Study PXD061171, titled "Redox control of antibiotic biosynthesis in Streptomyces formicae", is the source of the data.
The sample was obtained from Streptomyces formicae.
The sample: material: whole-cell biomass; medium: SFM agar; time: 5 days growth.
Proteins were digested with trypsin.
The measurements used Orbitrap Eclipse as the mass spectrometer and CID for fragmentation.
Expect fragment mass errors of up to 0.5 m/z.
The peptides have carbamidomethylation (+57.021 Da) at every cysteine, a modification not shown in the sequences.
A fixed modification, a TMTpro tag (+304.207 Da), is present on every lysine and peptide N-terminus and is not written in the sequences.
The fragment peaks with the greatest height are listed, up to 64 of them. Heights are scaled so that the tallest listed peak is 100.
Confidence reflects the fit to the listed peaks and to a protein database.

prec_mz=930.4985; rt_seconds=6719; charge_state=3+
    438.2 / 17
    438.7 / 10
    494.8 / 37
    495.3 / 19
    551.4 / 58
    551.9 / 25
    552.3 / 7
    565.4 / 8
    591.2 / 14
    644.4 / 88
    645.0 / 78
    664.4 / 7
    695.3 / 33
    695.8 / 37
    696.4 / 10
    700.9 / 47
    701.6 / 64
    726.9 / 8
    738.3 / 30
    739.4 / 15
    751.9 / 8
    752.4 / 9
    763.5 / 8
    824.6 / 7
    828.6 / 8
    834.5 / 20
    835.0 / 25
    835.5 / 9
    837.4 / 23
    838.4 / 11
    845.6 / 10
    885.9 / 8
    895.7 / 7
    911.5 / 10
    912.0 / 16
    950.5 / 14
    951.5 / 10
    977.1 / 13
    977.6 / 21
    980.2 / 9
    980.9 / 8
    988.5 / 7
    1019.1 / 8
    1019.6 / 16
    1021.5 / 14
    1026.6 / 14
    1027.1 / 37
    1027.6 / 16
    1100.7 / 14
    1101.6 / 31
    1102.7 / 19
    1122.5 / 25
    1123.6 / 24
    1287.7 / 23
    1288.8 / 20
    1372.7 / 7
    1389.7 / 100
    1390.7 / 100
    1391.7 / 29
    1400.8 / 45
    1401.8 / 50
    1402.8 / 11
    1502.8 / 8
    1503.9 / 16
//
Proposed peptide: ADAGQQLLWLPGITAIVFDDEGR
Reliability: 90%
Precursor error: +0.6 ppm | Matched intensity: 60% | Cleavages seen: 10 of 22 | Protein match: Putative MutT/NUDIX-family protein (KY5_0831c, A0A291Q296) | Residues: 12-34
Annotation:
494.8: b7++
551.4: b8++
591.2: y5
644.4: b9++
695.8: y13++
700.9: b10++
738.3: y6
739.4: y6 iso1
752.4: y14++
834.5: b13++
837.4: y7
838.4: y7 iso1
911.5: b15-H2O++
950.5: y8
951.5: y8 iso1
977.1: b16++
988.5: b7
1021.5: y9
1026.6: b17++
1101.6: b8
1102.7: b8 iso1
1122.5: y10
1287.7: b9
1288.8: b9 iso1
1372.7: y13-NH3
1389.7: y13
1390.7: y13 iso1
1400.8: b10
1401.8: b10 iso1
1502.8: y14